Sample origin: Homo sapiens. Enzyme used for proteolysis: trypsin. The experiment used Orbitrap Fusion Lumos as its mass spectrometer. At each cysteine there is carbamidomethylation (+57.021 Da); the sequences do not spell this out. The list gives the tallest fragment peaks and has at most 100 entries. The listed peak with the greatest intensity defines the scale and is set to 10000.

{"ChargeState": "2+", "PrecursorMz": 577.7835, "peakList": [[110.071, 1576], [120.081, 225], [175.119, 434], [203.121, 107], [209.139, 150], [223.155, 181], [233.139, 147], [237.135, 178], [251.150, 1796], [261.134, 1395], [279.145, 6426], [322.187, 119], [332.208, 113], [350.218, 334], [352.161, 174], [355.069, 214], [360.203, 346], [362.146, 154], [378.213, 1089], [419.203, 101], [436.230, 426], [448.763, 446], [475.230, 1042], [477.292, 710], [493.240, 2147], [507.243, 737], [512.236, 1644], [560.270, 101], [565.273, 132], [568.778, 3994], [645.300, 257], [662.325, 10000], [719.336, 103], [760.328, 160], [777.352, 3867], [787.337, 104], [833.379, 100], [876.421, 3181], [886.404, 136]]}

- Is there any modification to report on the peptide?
  Yes, namely formylation on the N-terminus.

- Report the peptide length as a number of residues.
  Length: 9 residues.

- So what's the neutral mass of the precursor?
  By the relation M = (m/z − 1.00728) × 2, M is 1153.552 Da.

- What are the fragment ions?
  175.12 y1, 322.19 y2, 436.23 y3, 565.27 y4, 662.33 y5, 777.35 y6, 876.42 y7, 507.24 y8(2+), 279.15 b2, 378.21 b3, 493.24 b4, 719.34 b6, 833.38 b7, 419.20 y3-NH3, 645.30 y5-NH3, 760.33 y6-NH3, 261.13 b2-H2O, 360.20 b3-H2O, 475.23 b4-H2O, 251.15 a2, 350.22 a3, 568.78 parent-H2O(2+), 209.14 internal HV-CO, 237.14 internal HV, 352.16 internal HVD, 110.07 immonium H, 120.08 immonium F

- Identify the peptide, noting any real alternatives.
  (fo)-LHVDPENFR
Estimated confidence: high
Also possible: none found

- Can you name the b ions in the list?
  b2, b3, b4, b6 and b7.

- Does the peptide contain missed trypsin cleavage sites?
  No, none.

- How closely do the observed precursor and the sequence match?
  The expected m/z is 577.7831, making the error +0.7 ppm.

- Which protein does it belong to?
  Hemoglobin subunit delta (HBD, P02042), residues 97 to 105 (not unique: other genes encoding it, 2).